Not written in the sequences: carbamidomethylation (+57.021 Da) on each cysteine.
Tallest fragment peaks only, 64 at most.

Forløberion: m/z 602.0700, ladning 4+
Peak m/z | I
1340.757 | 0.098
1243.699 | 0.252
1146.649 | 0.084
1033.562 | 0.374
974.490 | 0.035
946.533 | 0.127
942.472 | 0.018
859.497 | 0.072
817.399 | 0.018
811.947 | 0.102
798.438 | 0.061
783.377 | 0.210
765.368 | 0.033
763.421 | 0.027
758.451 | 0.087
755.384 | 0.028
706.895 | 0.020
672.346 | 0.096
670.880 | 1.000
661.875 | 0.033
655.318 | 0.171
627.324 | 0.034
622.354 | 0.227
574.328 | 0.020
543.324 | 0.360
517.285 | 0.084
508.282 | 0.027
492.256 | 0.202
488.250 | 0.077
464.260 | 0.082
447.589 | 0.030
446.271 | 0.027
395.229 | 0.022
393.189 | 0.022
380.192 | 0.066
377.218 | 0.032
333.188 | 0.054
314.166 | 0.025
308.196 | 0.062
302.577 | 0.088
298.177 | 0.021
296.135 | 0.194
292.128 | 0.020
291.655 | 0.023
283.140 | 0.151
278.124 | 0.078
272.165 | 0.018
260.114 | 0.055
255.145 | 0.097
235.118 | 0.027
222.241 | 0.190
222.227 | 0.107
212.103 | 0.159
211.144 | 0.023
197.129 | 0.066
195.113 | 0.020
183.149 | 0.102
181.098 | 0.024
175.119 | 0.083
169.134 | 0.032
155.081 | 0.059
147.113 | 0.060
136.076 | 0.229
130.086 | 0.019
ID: ASHPVYQPGGAPPISSTSKPISAR
Estimated probability: 99%
Modifications: none; Chemical formula: C106H169N31O33; Mass error: +0.4 ppm; Explained intensity: 84%; Bond coverage: 17 of 23; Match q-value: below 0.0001; Protein match: 12-oxophytodienoate reductase 3 (KK1_004126, A0A151SSS6); Protein positions: 113-136; Neutral mass: 2404.251 Da
Ion assignments:
| m/z | ion |
|---|---|
| 175.12 | y_1 |
| 333.19 | y_3 |
| 446.27 | y_4 |
| 543.32 | y_5 |
| 272.17 | y_5(2+) |
| 758.45 | y_7 |
| 859.50 | y_8 |
| 946.53 | y_9 |
| 1033.56 | y_10 |
| 517.29 | y_10(2+) |
| 1146.65 | y_11 |
| 1243.70 | y_12 |
| 622.35 | y_12(2+) |
| 1340.76 | y_13 |
| 670.88 | y_13(2+) |
| 447.59 | y_13(3+) |
| 763.42 | y_16(2+) |
| 811.95 | y_17(2+) |
| 296.14 | b_3 |
| 393.19 | b_4 |
| 492.26 | b_5 |
| 655.32 | b_6 |
| 783.38 | b_7 |
| 508.28 | y_10-18(2+) |
| 661.88 | y_13-18(2+) |
| 278.12 | b_3-18 |
| 765.37 | b_7-18 |
| 464.26 | a_5 |
| 627.32 | a_6 |
| 755.38 | a_7 |
| 155.08 | internal PG |
| 169.13 | internal PV-28 |
| 183.15 | internal PI-28 |
| 195.11 | internal PP |
| 197.13 | internal PV |
| 211.14 | internal PI |
| 212.10 | internal PGG |
| 235.12 | internal HP |
| 283.14 | internal QPG |
| 292.13 | internal YQ |
| 298.18 | internal PIS |
| 308.20 | internal PPI |
| 380.19 | internal PGGAP |
| 395.23 | internal PPIS |
| 488.25 | internal PVYQ |
| 136.08 | Imm-Y |

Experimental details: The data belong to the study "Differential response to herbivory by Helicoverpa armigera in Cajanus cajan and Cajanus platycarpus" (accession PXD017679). Organism(s): Cajanus cajan. Sample conditions: material: leaf. The digest was prepared with trypsin. MS used: Q Exactive HF.